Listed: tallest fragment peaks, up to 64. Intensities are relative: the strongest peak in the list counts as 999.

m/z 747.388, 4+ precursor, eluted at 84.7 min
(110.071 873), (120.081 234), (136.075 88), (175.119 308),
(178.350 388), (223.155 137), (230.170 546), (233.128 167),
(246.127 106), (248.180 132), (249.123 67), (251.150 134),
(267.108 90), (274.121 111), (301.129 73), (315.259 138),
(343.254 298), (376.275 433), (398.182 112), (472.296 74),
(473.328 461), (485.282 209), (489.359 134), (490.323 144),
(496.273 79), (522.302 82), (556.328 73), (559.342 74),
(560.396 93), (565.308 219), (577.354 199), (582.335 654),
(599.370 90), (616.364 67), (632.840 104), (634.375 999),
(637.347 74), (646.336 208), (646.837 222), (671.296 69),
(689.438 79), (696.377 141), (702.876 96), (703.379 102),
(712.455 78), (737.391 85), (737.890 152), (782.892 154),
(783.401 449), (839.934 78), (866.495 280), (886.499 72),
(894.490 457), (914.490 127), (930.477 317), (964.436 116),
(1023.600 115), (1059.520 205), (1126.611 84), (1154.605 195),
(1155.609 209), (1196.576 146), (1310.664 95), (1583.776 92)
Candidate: [TMT6plex]-LFSGPYPYHIC[Carbamidomethyl]IIHEFSNPPNVR [99%]
Mods: a TMT 6/10/11-plex tag on the N-terminus and carbamidomethylation on C11; Elemental formula: C137[13C]4H205N34[15N]O35S; Calculated monoisotopic mass: 2985.5163 Da; Share of listed intensity explained: 69%; Bond coverage: 16 of 22; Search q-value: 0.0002; Neutral mass: 2985.523 Da; Residues the ladder does not order: P5-Y6, P7-Y8, F16-S17, P20-V22
Labelled peaks:
(110.071 873) "immonium H", (120.081 234) "immonium F", (136.075 88) "immonium Y", (175.119 308) "y1",
(178.350 388) "unknown", (223.155 137) "internal HI-CO", (230.170 546) "cleaved tag", (233.128 167) "unknown",
(246.127 106) "internal IC[Carbamidomethyl]-CO", (248.180 132) "unknown", (249.123 67) "unknown", (251.150 134) "internal HI",
(267.108 90) "internal HE", (274.121 111) "internal IC[Carbamidomethyl]", (301.129 73) "internal YH", (315.259 138) "a1",
(343.254 298) "b1", (376.275 433) "unknown", (398.182 112) "internal PYH", (472.296 74) "unknown",
(473.328 461) "unknown", (485.282 209) "y4", (489.359 134) "unknown", (490.323 144) "b2",
(496.273 79) "unknown", (522.302 82) "unknown", (556.328 73) "unknown", (559.342 74) "b3-H2O",
(560.396 93) "unknown", (565.308 219) "y5-NH3", (577.354 199) "b3", (582.335 654) "y5",
(599.370 90) "unknown", (616.364 67) "b4-H2O", (632.840 104) "unknown", (634.375 999) "b4",
(637.347 74) "unknown", (646.336 208) "b9(2+)", (646.837 222) "b9(2+) M+1", (671.296 69) "internal PYHIC[Carbamidomethyl]",
(689.438 79) "unknown", (696.377 141) "y6", (702.876 96) "b10(2+)", (703.379 102) "b10(2+) M+1",
(712.455 78) "unknown", (737.391 85) "unknown", (737.890 152) "unknown", (782.892 154) "b11(2+)",
(783.401 449) "unknown", (839.934 78) "unknown", (866.495 280) "a6", (886.499 72) "unknown",
(894.490 457) "b6", (914.490 127) "unknown", (930.477 317) "y8", (964.436 116) "unknown",
(1023.600 115) "unknown", (1059.520 205) "y9", (1126.611 84) "a8", (1154.605 195) "b8",
(1155.609 209) "b8 M+1", (1196.576 146) "y10", (1310.664 95) "unknown", (1583.776 92) "unknown"

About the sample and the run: Species listed for the study: Homo sapiens and Mus musculus. Cryo-pulverized tumors lysed in 8M urea, LysC/trypsin digested, TMT11 labelled, high-pH RP fractionated (96 to 25 fractions); Fe-NTA phosphopeptide enrichment; Easy-nLC 1200 with Orbitrap Fusion Lumos, HCD. Sample details: material: patient-derived xenograft tumor; clinical group: ER-positive breast cancer; fraction: 05. Digested with trypsin. Which fragmentation method? HCD.